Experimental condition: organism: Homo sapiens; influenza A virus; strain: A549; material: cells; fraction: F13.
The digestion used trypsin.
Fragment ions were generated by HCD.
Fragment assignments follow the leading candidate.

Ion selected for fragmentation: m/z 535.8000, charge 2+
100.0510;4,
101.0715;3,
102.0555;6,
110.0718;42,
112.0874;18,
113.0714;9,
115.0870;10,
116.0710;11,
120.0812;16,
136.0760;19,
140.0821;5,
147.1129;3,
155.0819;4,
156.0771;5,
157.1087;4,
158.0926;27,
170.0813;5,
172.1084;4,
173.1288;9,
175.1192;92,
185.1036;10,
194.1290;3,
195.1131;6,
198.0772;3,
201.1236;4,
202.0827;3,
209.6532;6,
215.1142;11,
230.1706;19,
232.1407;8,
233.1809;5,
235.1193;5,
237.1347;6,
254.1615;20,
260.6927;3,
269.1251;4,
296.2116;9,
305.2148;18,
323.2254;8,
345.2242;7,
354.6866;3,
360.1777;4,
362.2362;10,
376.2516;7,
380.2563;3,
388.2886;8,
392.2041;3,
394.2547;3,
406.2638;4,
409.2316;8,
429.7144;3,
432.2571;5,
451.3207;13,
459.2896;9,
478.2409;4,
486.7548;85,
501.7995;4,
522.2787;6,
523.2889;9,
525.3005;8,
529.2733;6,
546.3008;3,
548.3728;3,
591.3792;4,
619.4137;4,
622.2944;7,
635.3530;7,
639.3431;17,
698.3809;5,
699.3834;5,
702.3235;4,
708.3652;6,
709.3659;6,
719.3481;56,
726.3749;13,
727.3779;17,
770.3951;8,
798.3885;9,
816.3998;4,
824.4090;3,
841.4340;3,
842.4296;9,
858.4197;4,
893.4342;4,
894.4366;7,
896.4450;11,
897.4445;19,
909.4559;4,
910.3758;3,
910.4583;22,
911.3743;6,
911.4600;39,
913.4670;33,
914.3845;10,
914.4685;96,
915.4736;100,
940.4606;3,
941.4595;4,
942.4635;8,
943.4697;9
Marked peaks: {"y1": 175.1192, "y2": 232.1407, "y3": 345.2242, "y4": 432.2571, "y5": 546.3008, "y6": 709.3659, "b1": 362.2362, "b2": 525.3005, "b3": 639.3431, "b4": 726.3749, "y1-H2O": 157.1087, "y1-NH3": 158.0926, "y2-NH3": 215.1142, "y5-NH3": 529.2733, "b4-H2O": 708.3652, "a4": 698.3809, "imm. R-NH3": 112.0874, "imm. Y": 136.0760, "intact tag": 305.2148}
Assignment: [+304.2071]-GYNSIGR
Certainty: 0.99
Elemental formula: C40[13C]7H76N12[15N]2O14
Matched intensity: 23%
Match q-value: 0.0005
Neutral mass: 1069.585 Da